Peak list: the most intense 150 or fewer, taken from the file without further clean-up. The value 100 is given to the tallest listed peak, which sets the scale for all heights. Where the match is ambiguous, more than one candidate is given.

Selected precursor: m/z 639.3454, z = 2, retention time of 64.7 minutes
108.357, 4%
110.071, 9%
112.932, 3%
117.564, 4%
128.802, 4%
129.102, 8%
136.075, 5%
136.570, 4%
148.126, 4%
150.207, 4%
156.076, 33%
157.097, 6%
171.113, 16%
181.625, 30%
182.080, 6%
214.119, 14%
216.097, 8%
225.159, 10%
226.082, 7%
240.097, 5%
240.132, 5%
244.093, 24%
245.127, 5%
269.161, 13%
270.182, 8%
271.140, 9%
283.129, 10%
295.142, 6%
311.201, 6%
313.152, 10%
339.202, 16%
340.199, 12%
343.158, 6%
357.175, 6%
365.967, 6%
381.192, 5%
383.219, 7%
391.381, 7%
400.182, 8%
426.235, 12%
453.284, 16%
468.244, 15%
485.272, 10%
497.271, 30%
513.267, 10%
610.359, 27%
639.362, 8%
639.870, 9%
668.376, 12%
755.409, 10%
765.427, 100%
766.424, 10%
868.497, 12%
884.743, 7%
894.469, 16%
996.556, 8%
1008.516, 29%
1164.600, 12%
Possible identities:
1. IGVNEPSQLAIH (confidence 99%)
Molecular formula: C56H92N16O18
Theoretical neutral mass: 1276.6776 Da
Precursor error: -1.0 ppm
Source protein: Fructose-bisphosphate aldolase 6, cytosolic (FBA6, Q9SJQ9)
Protein positions: 149-160
Protein's organism: Arabidopsis thaliana
Neutral mass: 1276.676 Da
Peptide ends: one end was not made by the enzyme
Peak annotations:
m/z 110.071: Imm-H
m/z 129.102: internal GV-CO
m/z 156.076: y1
m/z 157.097: internal GV
m/z 171.113: b2
m/z 214.119: internal VN
m/z 216.097: internal SQ
m/z 226.082: internal NE-H2O
m/z 244.093: internal NE
m/z 269.161: y2
m/z 270.182: b3
m/z 271.140: internal GVN
m/z 295.142: internal PSQ-H2O
m/z 313.152: internal PSQ
m/z 340.199: y3
m/z 383.219: y7²⁺
m/z 400.182: internal GVNE
m/z 426.235: internal PSQL
m/z 453.284: y4
m/z 485.272: a5
m/z 497.271: internal PSQLA
m/z 513.267: b5
m/z 610.359: internal PSQLAI
m/z 668.376: y6
m/z 765.427: y7
m/z 766.424: y7 13C
m/z 894.469: y8
m/z 1008.516: y9
m/z 1164.600: y11

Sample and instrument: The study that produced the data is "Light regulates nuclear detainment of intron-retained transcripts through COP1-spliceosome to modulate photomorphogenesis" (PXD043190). The sample derives from Arabidopsis thaliana. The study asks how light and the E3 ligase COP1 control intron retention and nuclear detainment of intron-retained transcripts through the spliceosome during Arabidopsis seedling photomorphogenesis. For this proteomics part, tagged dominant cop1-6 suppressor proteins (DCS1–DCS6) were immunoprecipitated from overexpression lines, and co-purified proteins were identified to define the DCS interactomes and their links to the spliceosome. Sample conditions: genotype: DCS1 overexpression (YFP tag); treatment: immunoprecipitation bait DCS1 (YFP tag). The protease used was trypsin. Mass spectrometer: Orbitrap Fusion. Fragmentation method: HCD.